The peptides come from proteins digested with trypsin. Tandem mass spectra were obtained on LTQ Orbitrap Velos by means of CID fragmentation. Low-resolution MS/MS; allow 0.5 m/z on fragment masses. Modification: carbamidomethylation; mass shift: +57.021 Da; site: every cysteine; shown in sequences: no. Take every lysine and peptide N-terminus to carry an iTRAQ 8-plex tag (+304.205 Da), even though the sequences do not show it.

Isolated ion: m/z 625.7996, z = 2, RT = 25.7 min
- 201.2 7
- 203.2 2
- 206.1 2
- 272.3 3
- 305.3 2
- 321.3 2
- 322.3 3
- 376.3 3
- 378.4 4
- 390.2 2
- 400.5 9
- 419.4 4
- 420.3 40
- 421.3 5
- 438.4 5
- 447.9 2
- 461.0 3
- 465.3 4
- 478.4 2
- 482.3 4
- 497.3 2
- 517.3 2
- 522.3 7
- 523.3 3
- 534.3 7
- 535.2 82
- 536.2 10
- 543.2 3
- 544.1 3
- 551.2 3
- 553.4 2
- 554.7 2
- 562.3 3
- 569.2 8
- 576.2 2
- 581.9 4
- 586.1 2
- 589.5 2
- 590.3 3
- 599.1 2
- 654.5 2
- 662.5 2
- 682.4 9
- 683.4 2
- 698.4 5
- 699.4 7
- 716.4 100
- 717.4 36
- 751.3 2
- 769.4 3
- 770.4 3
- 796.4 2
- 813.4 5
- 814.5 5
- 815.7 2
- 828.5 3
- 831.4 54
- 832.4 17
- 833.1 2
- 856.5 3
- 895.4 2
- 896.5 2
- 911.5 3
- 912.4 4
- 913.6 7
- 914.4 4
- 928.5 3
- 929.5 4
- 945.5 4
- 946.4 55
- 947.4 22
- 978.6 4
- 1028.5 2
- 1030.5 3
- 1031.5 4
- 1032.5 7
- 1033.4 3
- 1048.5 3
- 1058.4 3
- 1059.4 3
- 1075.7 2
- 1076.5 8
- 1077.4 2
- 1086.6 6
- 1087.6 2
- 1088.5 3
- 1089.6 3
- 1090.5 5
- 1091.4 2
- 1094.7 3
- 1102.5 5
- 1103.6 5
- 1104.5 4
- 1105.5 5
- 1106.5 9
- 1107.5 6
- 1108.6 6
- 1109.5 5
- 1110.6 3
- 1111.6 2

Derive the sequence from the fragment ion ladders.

The precursor has m/z 625.7996 and charge 2+, which gives a neutral mass of 1249.585 Da.

y series, read from the C-terminus, beginning at water plus a proton (19.018):
y ion 482.3: +463.3 = a stretch of undetermined residues
y ion 569.2: +86.9 = S
y ion 716.4: +147.2 = F
y ion 831.4: +115.0 = D
Mass difference, last y ion to MH+: 419.2 = D with the terminal +304.21

b series, N-terminal residue first, counted from a proton (1.007):
b1 420.3: +419.3 = D with the terminal +304.21
b2 535.2: +114.9 = D
b3 682.4: +147.2 = F
b4 769.4: +87.0 = S
b5 856.5: +87.1 = S
b7 1076.5: +220.0 = a gap (could be G + Y, in either order)
The whole peptide (MH+ - H2O) lies 156.1 above the last b ion, matching R

What the steps support is DDFSS[220.0 Da]R; they leave the rest open.

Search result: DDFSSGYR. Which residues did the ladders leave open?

220.0 Da is GY, whose residues add up to 220.085.
The peptide's calculated mass is 1249.588 Da.

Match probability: 0.99
Ions assigned: 482.3 = y4, 569.2 = y5 +S, 716.4 = y6 +F, 831.4 = y7 +D, 420.3 = b1 +D, 535.2 = b2 +D, 682.4 = b3 +F, 769.4 = b4 +S, 856.5 = b5 +S, 1076.5 = b7 +GY, 698.4 = y6-H2O, 813.4 = y7-H2O, 517.3 = b2-H2O, 895.4 = b6-H2O, 654.5 = a3, 421.3 = b1 isotope, 536.2 = b2 isotope, 683.4 = b3 isotope, 717.4 = y6 isotope, 832.4 = y7 isotope, 1077.4 = b7 isotope